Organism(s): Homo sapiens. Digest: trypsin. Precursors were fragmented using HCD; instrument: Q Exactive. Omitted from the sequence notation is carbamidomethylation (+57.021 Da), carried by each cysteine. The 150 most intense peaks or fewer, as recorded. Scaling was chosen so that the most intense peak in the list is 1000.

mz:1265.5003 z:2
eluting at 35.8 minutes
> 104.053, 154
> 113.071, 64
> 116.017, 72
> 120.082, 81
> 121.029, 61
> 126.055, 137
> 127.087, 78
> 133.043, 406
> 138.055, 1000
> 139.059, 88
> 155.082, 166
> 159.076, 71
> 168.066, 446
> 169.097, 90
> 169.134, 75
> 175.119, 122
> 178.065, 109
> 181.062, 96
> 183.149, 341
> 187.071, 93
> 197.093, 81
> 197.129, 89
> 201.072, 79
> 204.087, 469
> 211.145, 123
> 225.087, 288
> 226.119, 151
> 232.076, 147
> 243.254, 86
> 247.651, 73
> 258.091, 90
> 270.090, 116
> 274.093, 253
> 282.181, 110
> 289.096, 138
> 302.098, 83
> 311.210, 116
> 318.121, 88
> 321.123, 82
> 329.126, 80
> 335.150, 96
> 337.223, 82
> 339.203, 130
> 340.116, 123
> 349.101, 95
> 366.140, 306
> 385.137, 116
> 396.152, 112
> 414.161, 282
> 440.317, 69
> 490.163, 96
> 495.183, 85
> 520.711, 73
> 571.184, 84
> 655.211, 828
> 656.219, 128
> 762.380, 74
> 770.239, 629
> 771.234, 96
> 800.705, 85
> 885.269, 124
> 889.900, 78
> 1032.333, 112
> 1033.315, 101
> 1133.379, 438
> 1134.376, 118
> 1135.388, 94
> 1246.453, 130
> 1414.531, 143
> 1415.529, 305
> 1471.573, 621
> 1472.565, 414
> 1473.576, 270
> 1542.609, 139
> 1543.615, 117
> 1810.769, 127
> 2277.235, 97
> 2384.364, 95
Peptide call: GEDGMCAGPLAGPALTFDDCCCR
Posterior probability: 99%
PTMs: only the fixed ones; Molecular formula: C100H156N30O37S5; Mass error: +0.4 ppm; Intensity explained: 45%; Bonds covered: 14 of 22; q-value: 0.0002; From protein: Latent-transforming growth factor beta-binding protein 3 (LTBP3, Q9NS15); Position in protein: 1143-1165; Taxon: Homo sapiens; Precursor neutral mass: 2528.986 Da; Order not shown by the fragments: G1-E2, G4-M5, C6-L10, G12-A14
Marked peaks:
- 175.119: y1
- 335.150: y2
- 495.183: y3
- 655.211: y4
- 770.239: y5
- 885.269: y6
- 1032.333: y7
- 1133.379: y8
- 1246.453: y9
- 1471.573: y12
- 1542.609: y13
- 187.071: b2
- 302.098: b3
- 490.163: b5
- 318.121: y2-17
- 159.076: a2
- 226.119: int AGP
- 282.181: int PLA
- 289.096: int CAG
- 339.203: int AGPL
- 349.101: int GMC
- 104.053: imm(M)
- 120.082: imm(F)
- 133.043: imm(C(cam))
- 656.219: y4 13C
- 1134.376: y8 13C
- 1135.388: y8 13C2
- 1472.565: y12 13C
- 1473.576: y12 13C2
- 1543.615: y13 13C